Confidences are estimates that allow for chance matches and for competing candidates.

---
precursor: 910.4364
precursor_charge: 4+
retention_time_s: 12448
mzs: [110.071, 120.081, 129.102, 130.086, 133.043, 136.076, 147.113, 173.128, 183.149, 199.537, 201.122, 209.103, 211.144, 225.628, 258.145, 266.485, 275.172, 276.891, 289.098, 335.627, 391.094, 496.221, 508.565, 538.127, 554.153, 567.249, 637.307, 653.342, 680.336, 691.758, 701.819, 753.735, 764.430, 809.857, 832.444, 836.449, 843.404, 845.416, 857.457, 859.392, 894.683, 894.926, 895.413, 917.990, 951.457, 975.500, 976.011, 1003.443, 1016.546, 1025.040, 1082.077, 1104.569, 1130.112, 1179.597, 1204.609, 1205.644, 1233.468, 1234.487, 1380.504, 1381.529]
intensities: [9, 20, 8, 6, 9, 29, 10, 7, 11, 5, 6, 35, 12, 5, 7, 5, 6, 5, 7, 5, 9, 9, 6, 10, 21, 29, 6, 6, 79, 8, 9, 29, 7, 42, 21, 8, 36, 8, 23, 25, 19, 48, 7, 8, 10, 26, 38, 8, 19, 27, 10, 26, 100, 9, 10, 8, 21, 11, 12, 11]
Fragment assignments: 110.071 imm(H) | 120.081 imm(F) | 129.102 y(1)-H2O | 130.086 y(1)-NH3 | 133.043 imm(C(cam)) | 136.076 imm(Y) | 147.113 y(1) | 183.149 internal PL-CO | 201.122 y(2)-NH3 | 209.103 b(2) | 211.144 internal PL | 391.094 internal C[Carbamidomethyl]DD | 496.221 b(5) | 538.127 internal C[Carbamidomethyl]DDM[Oxidation] | 554.153 internal YC[Carbamidomethyl]DD | 567.249 b(6) | 680.336 b(7) | 753.735 y(20)+++ | 843.404 b(8) | 857.457 y(8) | 917.990 y(16)++ | 975.500 y(17)++ | 1003.443 b(9) | 1016.546 y(18)-NH3++ | 1025.040 y(18)++ | 1130.112 y(20)++ | 1233.468 b(11) | 1380.504 b(12)
Rank 1: HATGEAIYC[Carbamidomethyl]DDM[Oxidation]PLVDQELFLTFVTSSRAHAK (prob. 90%)
Elemental formula: C159H244N42O52S2 | Mass error: -0.4 ppm | Matched intensity: 61% | Protein: Aldehyde oxidase (AOX1, Q06278) | Protein positions: 592-623 | Organism: Homo sapiens | Neutral mass: 3637.716 Da | Residues the ladder does not order: H1-A2, T3-E5, P13-L14, Q17-V24, T25-A31

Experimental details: Derived from Homo sapiens. Recorded for this sample: method: Q Exactive, LC-MS/MS. Proteolysis: trypsin. Peptide fragmentation: HCD.